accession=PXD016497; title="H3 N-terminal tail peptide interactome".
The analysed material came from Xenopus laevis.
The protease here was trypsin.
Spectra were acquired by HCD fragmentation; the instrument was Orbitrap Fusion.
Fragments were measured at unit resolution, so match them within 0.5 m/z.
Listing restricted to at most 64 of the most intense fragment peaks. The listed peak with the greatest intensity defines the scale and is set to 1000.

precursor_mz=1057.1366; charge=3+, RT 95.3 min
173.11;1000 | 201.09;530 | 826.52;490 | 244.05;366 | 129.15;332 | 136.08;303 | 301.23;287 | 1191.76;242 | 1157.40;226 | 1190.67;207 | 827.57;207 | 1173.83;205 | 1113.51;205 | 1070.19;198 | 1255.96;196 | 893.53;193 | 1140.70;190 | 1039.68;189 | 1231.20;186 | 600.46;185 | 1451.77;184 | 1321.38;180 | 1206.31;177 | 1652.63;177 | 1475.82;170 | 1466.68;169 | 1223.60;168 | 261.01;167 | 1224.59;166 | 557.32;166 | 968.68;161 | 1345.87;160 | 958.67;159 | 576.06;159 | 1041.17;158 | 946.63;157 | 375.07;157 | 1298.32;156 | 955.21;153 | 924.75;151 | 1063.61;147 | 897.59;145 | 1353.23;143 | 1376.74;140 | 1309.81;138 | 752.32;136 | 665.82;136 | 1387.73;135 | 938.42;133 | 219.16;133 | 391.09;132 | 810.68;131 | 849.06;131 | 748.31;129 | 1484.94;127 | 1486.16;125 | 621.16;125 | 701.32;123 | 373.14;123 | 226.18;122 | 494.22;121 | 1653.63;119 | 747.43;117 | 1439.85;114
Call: TVMENFVAFVDKC[+31.9898]CAADDKEACFAVEGPK, probability 35%
Labelled peaks: a2+ (173.11), b2+ (201.09), y2+ (244.05), y1-H2O+ (129.15), y3+ (301.23), b9+ (1039.68), y6+ (600.46), b24++ (1321.38), b5-H2O+ (557.32), y24++ (1298.32), b14++ (810.68), y2-H2O+ (226.18), y14+++ (494.22), y7+ (747.43)